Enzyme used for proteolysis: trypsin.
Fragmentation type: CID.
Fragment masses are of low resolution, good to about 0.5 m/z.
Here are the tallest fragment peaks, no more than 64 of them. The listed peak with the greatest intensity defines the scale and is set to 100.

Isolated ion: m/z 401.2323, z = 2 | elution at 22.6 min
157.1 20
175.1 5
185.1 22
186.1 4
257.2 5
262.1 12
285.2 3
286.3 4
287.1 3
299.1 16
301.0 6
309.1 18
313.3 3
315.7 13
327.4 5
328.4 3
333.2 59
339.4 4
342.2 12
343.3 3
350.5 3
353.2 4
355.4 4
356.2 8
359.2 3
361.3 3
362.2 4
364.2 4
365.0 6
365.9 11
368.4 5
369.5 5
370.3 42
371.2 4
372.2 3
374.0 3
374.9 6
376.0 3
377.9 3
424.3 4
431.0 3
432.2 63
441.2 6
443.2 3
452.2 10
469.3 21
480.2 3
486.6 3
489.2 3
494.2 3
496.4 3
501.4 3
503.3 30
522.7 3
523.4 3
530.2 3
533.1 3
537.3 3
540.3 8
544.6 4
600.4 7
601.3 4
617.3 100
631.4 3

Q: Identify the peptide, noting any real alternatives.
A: IANGIASR (secure, 99%)

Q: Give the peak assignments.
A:
- y1, 175.1
- y2, 262.1
- y3, 333.2
- y5, 503.3
- y6, 617.3
- y6(2+), 309.1
- b2, 185.1
- b3, 299.1
- b4, 356.2
- b5, 469.3
- b6, 540.3
- b5-NH3, 452.2
- a2 or y1-H2O, 157.1